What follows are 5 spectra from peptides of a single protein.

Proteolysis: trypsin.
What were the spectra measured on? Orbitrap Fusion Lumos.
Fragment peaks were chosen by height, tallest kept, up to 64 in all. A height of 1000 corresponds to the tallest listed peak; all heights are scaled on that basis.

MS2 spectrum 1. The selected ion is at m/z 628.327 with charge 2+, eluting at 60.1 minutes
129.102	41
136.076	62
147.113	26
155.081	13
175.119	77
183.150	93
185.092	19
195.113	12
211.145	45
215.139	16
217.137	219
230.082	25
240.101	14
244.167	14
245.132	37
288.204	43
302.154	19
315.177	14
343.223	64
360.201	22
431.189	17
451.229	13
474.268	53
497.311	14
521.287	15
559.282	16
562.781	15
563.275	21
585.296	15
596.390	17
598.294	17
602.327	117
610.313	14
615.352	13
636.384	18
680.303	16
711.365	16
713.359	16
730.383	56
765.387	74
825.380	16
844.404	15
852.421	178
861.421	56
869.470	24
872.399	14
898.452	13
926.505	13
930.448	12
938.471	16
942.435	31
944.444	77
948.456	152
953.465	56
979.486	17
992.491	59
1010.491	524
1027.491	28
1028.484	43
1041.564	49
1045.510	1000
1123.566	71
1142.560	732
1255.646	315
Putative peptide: LPPSMQLENAR
Probability: 99%
Other contenders: nothing close
Fragment matches:
175.119 → y1
183.150 → a2
185.092 → internal PS
195.113 → internal PP
211.145 → b2
360.201 → y3
562.781 → y10-H2O++
563.275 → y10-NH3++
585.296 → y5-NH3
602.327 → y5
713.359 → y6-NH3
730.383 → y6
844.404 → y7-NH3
861.421 → y7
930.448 → y8-H2O
948.456 → y8
992.491 → b9-H2O
1010.491 → b9
1027.491 → y9-H2O
1028.484 → y9-NH3
1045.510 → y9
1142.560 → y10
1255.646 → parent
Likely also present: MLGTSYQGELR (2+), giving b2 245.132, y2 288.204, b3 302.154, y4 474.268, y6 765.387, y7 852.421, y8 953.465

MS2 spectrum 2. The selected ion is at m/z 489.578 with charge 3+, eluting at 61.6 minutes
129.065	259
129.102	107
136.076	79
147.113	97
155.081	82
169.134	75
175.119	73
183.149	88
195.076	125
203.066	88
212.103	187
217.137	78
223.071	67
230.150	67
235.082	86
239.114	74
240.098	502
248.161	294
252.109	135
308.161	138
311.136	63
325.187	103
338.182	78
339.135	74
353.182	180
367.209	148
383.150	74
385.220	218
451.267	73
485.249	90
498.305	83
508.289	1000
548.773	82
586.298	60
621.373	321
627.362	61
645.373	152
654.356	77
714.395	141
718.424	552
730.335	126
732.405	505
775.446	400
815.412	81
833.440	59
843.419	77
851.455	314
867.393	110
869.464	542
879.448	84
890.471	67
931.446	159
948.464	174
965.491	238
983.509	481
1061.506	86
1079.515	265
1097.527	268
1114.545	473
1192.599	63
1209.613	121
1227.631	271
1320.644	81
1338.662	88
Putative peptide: [Gln->pyro-Glu]-QQLMNHSFIHTK
Probability: 99%
Other contenders: nothing close
Fragment matches:
129.102 → y1-H2O
147.113 → y1
212.103 → a2
223.071 → b2-NH3
230.150 → y2-H2O
239.114 → internal HT
240.098 → b2
248.161 → y2
252.109 → internal NH
325.187 → a3
353.182 → b3
367.209 → y3-H2O
383.150 → internal MNH
385.220 → y3
485.249 → internal HSFI
498.305 → y4
548.773 → y9-H2O++
627.362 → y5-H2O
645.373 → y5
714.395 → y6-H2O
732.405 → y6
851.455 → y7-H2O
869.464 → y7
965.491 → y8-H2O
983.509 → y8
1097.527 → y9-NH3
1114.545 → y9
1209.613 → y10-H2O
1227.631 → y10
1338.662 → y11-NH3

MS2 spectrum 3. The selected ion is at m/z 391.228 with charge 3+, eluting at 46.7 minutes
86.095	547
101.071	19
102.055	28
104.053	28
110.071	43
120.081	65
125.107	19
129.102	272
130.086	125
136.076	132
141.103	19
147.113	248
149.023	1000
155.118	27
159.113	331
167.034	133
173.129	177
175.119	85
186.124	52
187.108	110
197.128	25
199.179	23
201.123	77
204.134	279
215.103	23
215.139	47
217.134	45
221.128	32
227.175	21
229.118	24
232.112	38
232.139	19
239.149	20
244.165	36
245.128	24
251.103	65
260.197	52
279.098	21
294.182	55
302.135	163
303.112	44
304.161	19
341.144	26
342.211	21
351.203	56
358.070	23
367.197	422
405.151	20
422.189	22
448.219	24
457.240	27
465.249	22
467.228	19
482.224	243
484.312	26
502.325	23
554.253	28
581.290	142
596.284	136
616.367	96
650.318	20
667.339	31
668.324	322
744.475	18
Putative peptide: KVNDNVEIIK
Probability: 98%
Other contenders: nothing close
Fragment matches:
86.095 → L/I immonium
102.055 → E immonium
129.102 → y1-H2O
130.086 → y1-NH3
147.113 → y1
260.197 → y2
342.211 → b3
457.240 → b4
484.312 → y4-H2O
502.325 → y4
554.253 → b5-NH3

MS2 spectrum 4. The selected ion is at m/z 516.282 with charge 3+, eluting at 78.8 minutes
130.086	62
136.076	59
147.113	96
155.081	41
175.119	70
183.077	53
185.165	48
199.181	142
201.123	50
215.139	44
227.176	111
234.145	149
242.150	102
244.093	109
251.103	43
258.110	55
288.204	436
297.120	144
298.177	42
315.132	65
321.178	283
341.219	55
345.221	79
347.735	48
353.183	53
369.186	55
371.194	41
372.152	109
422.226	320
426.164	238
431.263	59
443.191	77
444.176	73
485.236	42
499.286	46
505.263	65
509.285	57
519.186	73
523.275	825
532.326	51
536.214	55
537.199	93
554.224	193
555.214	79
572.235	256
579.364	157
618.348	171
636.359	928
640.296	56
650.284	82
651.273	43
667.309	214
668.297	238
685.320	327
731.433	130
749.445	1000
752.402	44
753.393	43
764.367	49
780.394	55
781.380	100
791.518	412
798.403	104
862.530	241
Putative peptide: EANEQLLLLTTSSK
Probability: 99%
Other contenders: nothing close
Fragment matches:
130.086 → y1-NH3
147.113 → y1
183.077 → b2-H2O
199.181 → internal LL-CO
215.139 → internal LT
227.176 → internal LL
234.145 → y2
242.150 → internal QL
244.093 → internal NE
258.110 → internal EQ
297.120 → b3-H2O
315.132 → b3
321.178 → y3
353.183 → internal EQL-H2O
371.194 → internal EQL
372.152 → internal NEQ
422.226 → y4
426.164 → b4-H2O
443.191 → internal ANEQ
444.176 → b4
485.236 → internal NEQL
505.263 → y5-H2O
523.275 → y5
554.224 → b5-H2O
555.214 → b5-NH3
572.235 → b5
618.348 → y6-H2O
636.359 → y6
667.309 → b6-H2O
668.297 → b6-NH3
685.320 → b6
731.433 → y7-H2O
749.445 → y7
780.394 → b7-H2O
781.380 → b7-NH3
798.403 → b7
862.530 → y8

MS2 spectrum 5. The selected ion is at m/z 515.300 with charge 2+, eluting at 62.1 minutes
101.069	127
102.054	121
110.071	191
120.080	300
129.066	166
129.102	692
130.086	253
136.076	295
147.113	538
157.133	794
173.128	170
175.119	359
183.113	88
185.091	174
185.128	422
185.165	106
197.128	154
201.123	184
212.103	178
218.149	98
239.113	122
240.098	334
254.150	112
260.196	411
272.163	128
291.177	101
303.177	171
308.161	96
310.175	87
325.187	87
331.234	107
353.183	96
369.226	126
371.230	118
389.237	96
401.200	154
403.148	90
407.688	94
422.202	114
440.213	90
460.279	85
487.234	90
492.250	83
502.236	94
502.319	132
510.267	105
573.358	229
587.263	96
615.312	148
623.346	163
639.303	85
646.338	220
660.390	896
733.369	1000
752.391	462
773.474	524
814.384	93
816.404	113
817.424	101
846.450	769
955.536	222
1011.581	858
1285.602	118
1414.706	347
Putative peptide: QQISALELK
Probability: 99%
Other contenders: nothing close
Fragment matches:
101.069 → a1
102.054 → E immonium
129.102 → y1-H2O
130.086 → y1-NH3
147.113 → y1
239.113 → b2-H2O
240.098 → b2-NH3
260.196 → y2
353.183 → b3-NH3
371.230 → y3-H2O
389.237 → y3
401.200 → internal SALE
440.213 → b4-NH3
502.319 → y4
510.267 → b5-H2O
573.358 → y5
623.346 → b6-H2O
660.390 → y6
752.391 → b7-H2O
773.474 → y7
Likely also present: AIISADELAK (2+), giving b2 185.128, y2 218.149, y3 331.234, y6 646.338, y7 733.369, y8 846.450

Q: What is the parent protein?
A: Uncharacterized protein (g.37650, A0A1B6GP07, Cuerna arida).

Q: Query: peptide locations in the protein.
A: LPPSMQLENAR (89-99), QQLMNHSFIHTK (119-130), KVNDNVEIIK (229-238), EANEQLLLLTTSSK (328-341), QQISALELK (354-362).

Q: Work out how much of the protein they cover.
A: 56 out of 412 residues (14%).